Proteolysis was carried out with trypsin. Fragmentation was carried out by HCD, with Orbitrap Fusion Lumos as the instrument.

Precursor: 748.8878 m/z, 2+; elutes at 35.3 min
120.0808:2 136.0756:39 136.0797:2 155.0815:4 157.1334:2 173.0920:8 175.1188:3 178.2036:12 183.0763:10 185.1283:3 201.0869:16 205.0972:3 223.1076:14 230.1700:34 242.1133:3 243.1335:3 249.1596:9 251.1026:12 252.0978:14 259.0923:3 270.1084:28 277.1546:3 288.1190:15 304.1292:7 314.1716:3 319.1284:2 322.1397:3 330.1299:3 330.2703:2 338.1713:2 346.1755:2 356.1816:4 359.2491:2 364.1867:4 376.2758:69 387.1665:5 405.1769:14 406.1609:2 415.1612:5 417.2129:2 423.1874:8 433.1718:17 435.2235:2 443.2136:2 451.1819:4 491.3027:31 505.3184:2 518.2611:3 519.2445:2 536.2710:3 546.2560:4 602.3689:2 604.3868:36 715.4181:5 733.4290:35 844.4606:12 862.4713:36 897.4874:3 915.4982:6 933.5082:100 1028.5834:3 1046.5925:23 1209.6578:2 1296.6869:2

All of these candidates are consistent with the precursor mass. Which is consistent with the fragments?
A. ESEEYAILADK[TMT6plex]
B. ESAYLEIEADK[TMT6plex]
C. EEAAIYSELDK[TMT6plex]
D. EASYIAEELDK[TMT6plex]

Option D, EASYIAEELDK[TMT6plex]. Match counts for b and y ions: 2 for A, 7 for B, 6 for C and 12 for D.

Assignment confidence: firm
Peak labels: 136.0756: immonium Y, 157.1334: int IA-28, 173.0920: a2, 183.0763: b2-18, 185.1283: int IA, 201.0869: b2, 223.1076: int SY-28, 230.1700: whole tag, 243.1335: int EL, 249.1596: int YI-28, 251.1026: int SY, 259.0923: int EE, 270.1084: b3-18, 277.1546: int YI, 288.1190: b3, 304.1292: int ASY-18, 314.1716: int IAE, 322.1397: int ASY, 330.1299: int AEE, 346.1755: int SYI-18, 359.2491: y1-17, 364.1867: int SYI, 376.2758: y1, 423.1874: a4, 433.1718: b4-18, 435.2235: int ASYI, 443.2136: int IAEE, 451.1819: b4, 491.3027: y2, 546.2560: b5-18, 604.3868: y3, 715.4181: y4-18, 733.4290: y4, 844.4606: y5-18, 862.4713: y5, 915.4982: y6-18, 933.5082: y6, 1028.5834: y7-18, 1046.5925: y7, 1209.6578: y8, 1296.6869: y9